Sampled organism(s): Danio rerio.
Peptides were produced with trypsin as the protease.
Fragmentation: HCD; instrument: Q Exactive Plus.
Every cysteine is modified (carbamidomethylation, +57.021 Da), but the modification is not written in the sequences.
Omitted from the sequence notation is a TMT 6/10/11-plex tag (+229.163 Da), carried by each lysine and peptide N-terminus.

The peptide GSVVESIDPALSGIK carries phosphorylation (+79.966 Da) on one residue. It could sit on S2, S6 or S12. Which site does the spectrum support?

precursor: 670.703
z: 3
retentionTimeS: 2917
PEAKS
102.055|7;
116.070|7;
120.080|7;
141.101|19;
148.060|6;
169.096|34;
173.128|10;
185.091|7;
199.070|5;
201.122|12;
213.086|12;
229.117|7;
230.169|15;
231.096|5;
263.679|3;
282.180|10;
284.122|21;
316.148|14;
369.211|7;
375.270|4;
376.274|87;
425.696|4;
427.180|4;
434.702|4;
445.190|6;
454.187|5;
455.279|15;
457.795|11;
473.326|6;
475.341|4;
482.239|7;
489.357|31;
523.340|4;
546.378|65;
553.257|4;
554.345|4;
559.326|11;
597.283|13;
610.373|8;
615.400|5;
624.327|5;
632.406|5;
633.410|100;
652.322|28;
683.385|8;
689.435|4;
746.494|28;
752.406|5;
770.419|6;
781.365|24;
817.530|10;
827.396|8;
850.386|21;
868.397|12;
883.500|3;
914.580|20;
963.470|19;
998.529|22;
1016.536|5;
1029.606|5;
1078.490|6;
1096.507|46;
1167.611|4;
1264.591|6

Agreement with b(2) at 454.187, b(4) at 652.322 and b(5) at 781.365 is found for S2 but not for S6. The observation of y(4) at 633.410, b(4) at 652.322 and b(8) at 1096.507 is consistent with S2 and inconsistent with S12. With the modification at S2, the peptide reads GS[+79.9663]VVESIDPALSGIK.

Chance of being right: 99%
What each peak is: 102.055 (Imm-E), 141.101 (internal-PA-CO), 169.096 (internal-PA), 173.128 (internal-SI-CO), 185.091 (internal-DP-CO), 201.122 (internal-SI), 213.086 (internal-DP), 229.117 (internal-VE), 230.169 (whole tag), 282.180 (internal-PAL), 284.122 (internal-DPA), 316.148 (internal-VES), 369.211 (internal-PALS), 376.274 (y(1)), 445.190 (internal-ESID), 454.187 (b(2)), 455.279 (b(3)-H3PO4), 457.795 (y(7)++), 489.357 (y(2)), 546.378 (y(3)), 553.257 (b(3)), 554.345 (b(4)-H3PO4), 615.400 (y(4)-H2O), 624.327 (a(4)), 633.410 (y(4)), 652.322 (b(4)), 683.385 (b(5)-H3PO4), 746.494 (y(5)), 770.419 (b(6)-H3PO4), 781.365 (b(5)), 817.530 (y(6)), 850.386 (b(6)-H2O), 868.397 (b(6)), 883.500 (b(7)-H3PO4), 914.580 (y(7)), 963.470 (b(7)-H2O), 998.529 (b(8)-H3PO4), 1029.606 (y(8)), 1078.490 (b(8)-H2O), 1096.507 (b(8)), 1264.591 (b(10))